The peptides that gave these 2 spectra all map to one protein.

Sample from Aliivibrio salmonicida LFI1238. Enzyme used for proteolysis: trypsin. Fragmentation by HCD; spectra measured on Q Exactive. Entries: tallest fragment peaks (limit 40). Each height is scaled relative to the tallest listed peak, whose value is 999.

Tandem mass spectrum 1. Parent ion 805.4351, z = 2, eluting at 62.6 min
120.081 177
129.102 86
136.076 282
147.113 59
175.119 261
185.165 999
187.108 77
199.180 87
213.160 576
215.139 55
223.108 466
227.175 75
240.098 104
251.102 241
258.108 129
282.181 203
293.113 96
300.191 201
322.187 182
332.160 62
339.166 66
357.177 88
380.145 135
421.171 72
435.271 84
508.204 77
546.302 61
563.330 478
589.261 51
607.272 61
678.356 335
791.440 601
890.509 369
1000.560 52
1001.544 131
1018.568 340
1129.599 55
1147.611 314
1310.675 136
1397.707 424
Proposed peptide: IVSYEQVLDQLFR
Posterior probability: 0.99
Ion assignments:
mz,ion
120.081,imm(F)
136.076,imm(Y)
175.119,y1
185.165,a2
187.108,internal-VS
213.160,b2
223.108,internal-SY-CO
240.098,internal-EQ-H2O
251.102,internal-SY
258.108,internal-EQ
282.181,b3-H2O
293.113,internal-YE
300.191,b3
322.187,y2
339.166,internal-EQV-H2O
357.177,internal-EQV
380.145,internal-SYE
421.171,internal-YEQ
435.271,y3
508.204,internal-SYEQ
546.302,y4-NH3
563.330,y4
678.356,y5
791.440,y6
890.509,y7
1000.560,y8-H2O
1001.544,y8-NH3
1018.568,y8
1129.599,y9-H2O
1147.611,y9
1310.675,y10
1397.707,y11

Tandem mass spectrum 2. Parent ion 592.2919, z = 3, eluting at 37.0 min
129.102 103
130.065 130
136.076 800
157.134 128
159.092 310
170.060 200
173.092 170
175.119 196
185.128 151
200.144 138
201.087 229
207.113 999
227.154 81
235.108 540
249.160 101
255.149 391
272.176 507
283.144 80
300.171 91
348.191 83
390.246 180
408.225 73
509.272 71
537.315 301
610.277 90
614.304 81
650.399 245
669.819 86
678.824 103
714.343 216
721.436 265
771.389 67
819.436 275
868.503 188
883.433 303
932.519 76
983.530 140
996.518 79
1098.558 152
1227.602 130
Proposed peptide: AYIAEEDDFALFSKR
Posterior probability: 0.99
Ion assignments:
mz,ion
136.076,imm(Y)
157.134,internal-IA-CO
173.092,internal-AE-CO
175.119,y1
185.128,internal-IA
201.087,internal-AE
207.113,a2
235.108,b2
348.191,b3
390.246,y3
537.315,y4
614.304,y10^2
650.399,y5
669.819,y11-H2O^2
678.824,y11^2
714.343,y12^2
721.436,y6
868.503,y7
983.530,y8
1098.558,y9
1227.602,y10
Probably co-isolated: WLGGM[Oxidation]LTNFK (2+), giving b2 300.171, y3 408.225, y4 509.272, y8 883.433, y9 996.518

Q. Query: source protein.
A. Multifunctional fusion protein (msrA, B6EQ87).

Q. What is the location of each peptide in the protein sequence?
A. IVSYEQVLDQLFR (101-113), AYIAEEDDFALFSKR (309-323).

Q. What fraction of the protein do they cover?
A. 28 of 381 residues, which is 7%.